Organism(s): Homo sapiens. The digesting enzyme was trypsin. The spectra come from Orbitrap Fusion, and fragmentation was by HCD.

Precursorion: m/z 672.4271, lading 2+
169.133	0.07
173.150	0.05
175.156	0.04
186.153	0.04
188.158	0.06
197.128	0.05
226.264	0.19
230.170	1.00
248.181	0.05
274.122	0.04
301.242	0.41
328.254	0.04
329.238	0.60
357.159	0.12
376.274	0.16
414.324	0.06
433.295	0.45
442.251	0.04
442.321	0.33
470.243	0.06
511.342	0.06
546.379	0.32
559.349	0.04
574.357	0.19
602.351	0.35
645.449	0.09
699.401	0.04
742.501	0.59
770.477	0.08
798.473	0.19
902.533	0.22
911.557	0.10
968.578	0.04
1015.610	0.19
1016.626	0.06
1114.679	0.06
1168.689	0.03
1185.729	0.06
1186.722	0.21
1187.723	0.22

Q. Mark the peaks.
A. 169.133 -> internal-PV-CO; 197.128 -> internal-PV; 230.170 -> tag ion; 274.122 -> internal-LC[Carbamidomethyl]; 301.242 -> a1; 329.238 -> b1; 357.159 -> internal-C[Carbamidomethyl]PV; 376.274 -> y1; 414.324 -> a2; 433.295 -> y2; 442.321 -> b2; 470.243 -> internal-LC[Carbamidomethyl]PV; 546.379 -> y3; 574.357 -> a3; 602.351 -> b3; 645.449 -> y4; 699.401 -> b4; 742.501 -> y5; 770.477 -> a5; 798.473 -> b5; 902.533 -> y6; 911.557 -> b6; 968.578 -> b7; 1015.610 -> y7

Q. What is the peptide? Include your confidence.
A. [TMT6plex]-VLC[Carbamidomethyl]PVIGK[TMT6plex]
Confidence: high